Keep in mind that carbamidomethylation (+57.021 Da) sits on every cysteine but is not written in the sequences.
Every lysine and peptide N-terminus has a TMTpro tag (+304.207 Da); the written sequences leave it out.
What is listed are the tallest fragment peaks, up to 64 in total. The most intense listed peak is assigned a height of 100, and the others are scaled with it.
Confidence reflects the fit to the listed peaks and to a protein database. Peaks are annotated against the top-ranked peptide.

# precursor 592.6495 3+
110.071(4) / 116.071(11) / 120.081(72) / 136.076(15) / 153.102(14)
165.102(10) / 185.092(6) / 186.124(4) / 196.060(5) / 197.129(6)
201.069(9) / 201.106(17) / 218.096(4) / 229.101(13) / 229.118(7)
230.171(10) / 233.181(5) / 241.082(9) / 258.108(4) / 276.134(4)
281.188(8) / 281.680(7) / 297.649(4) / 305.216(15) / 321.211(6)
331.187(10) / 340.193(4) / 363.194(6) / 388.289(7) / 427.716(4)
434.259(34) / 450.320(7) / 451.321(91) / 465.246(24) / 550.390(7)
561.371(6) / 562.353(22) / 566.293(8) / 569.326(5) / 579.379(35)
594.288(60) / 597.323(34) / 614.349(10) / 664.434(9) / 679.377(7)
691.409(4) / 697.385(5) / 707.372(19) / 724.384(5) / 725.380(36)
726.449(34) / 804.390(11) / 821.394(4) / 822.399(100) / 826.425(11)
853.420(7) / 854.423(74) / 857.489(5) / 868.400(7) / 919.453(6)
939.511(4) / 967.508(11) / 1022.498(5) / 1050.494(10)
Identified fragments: F immonium at 120.081; int PM-CO at 201.106; int PM at 229.101; int ID at 229.118; int FQ at 276.134; y2-NH3++ at 281.680; intact tag at 305.216; y1 at 451.321; b1 at 465.246; y2-H2O at 561.371; y2-NH3 at 562.353; a2 at 566.293; y2 at 579.379; b2 at 594.288; a3 at 679.377; b3 at 707.372; y3 at 726.449; b4-H2O at 804.390; b4 at 822.399; y4 at 857.489; b5 at 919.453; a6 at 1022.498; b6 at 1050.494
Hits:
1. CEIDPMFQK (prob. 99%)
Elemental formula: C66[13C]14H128N14[15N]4O22S2
Precursor error: +1.3 ppm
Matched intensity: 57%
Species: Homo sapiens
Observed mass: 1774.927 Da

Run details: The sample was taken from Homo sapiens. Sample details: material: cells. Digestion was done with trypsin. The data were collected using HCD fragmentation.